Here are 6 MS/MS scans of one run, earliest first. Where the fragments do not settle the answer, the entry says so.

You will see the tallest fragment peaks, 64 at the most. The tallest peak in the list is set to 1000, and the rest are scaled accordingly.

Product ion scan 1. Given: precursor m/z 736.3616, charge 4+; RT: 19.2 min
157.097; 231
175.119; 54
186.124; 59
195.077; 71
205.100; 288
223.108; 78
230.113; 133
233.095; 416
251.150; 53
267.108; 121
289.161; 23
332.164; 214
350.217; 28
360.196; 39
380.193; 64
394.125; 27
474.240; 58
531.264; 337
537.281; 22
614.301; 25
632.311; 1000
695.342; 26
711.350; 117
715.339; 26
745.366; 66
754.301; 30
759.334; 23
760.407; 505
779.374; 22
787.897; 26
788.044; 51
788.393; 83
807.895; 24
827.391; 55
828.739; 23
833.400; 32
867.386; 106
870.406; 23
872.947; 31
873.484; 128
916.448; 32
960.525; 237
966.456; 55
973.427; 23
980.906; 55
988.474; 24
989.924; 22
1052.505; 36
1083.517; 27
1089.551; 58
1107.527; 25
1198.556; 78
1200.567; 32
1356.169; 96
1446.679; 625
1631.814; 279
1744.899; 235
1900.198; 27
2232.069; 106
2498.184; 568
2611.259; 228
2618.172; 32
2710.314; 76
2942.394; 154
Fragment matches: none made
Best match: no peptide assigned

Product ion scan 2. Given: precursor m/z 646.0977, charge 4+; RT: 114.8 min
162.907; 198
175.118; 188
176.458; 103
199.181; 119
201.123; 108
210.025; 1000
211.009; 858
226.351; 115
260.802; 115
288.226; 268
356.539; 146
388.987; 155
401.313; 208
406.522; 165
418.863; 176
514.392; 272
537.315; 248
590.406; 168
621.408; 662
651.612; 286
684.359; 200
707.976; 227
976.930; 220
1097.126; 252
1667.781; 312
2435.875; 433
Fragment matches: none made
Best match: no peptide assigned

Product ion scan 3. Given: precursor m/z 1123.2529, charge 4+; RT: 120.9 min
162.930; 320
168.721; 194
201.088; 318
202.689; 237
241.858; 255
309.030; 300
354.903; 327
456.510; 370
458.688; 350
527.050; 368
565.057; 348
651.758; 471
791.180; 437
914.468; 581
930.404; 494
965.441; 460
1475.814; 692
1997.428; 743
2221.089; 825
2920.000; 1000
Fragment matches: none made
Best match: no peptide assigned

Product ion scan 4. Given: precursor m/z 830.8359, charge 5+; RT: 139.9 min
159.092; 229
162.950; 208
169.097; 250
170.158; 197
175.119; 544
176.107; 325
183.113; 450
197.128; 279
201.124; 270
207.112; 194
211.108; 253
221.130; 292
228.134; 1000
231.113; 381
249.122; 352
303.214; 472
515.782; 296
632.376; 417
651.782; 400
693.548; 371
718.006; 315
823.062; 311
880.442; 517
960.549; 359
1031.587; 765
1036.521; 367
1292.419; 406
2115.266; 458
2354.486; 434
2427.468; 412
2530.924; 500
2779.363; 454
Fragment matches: 175.119 is y1+ +R, 303.214 is y2+ +K, 632.376 is y5+ +TVE, 960.549 is y8+ +SQI, 1031.587 is y9+ +A, 228.134 is b2+ +VQ, 823.062 is b21+++, 211.108 is b2-NH3+
Best match: VQSLQDEIAFIRNNHQEEISDLLAQVQASQITVEKR
Confidence in the match: 60%
Alternative assignments: anything else, 40%

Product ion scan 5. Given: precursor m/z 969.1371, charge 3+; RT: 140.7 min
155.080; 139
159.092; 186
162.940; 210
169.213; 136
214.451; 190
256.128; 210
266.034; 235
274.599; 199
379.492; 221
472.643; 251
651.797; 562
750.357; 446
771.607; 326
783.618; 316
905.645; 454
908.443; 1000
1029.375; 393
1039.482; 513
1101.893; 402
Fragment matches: none made
Best match: no confident match

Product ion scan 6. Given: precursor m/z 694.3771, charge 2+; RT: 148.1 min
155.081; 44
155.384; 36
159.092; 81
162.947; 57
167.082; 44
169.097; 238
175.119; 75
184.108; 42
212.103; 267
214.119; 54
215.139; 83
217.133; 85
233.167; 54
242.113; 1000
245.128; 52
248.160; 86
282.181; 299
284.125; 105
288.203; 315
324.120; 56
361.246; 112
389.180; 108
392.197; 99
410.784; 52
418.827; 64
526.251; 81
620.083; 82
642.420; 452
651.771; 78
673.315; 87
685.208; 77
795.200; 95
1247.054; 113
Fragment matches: 248.160 is y2+ +TK, 361.246 is y3+ +L, 642.420 is y6+ +PAL, 242.113 is b2+ +[Acetyl]-AQ, 389.180 is b3+ +F, 214.119 is a2+, 282.181 is internal-PAL, 284.125 is internal-DPA
Best match: [Acetyl]-AQFLEDPALLTK
Confidence in the match: 75%
Alternative assignments: anything else, 25%

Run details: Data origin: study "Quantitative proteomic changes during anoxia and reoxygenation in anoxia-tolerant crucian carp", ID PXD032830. The study asks how the proteome of the anoxia-tolerant crucian carp responds to anoxia and reoxygenation. Brain, heart and liver from fish kept in normoxia, five days of anoxia, or five days of anoxia plus one day of reoxygenation (six fish per group) were analysed by label-free proteomics. Experimental condition: organism: Carassius carassius. Proteolytic enzyme: trypsin. The spectra were recorded on Q Exactive.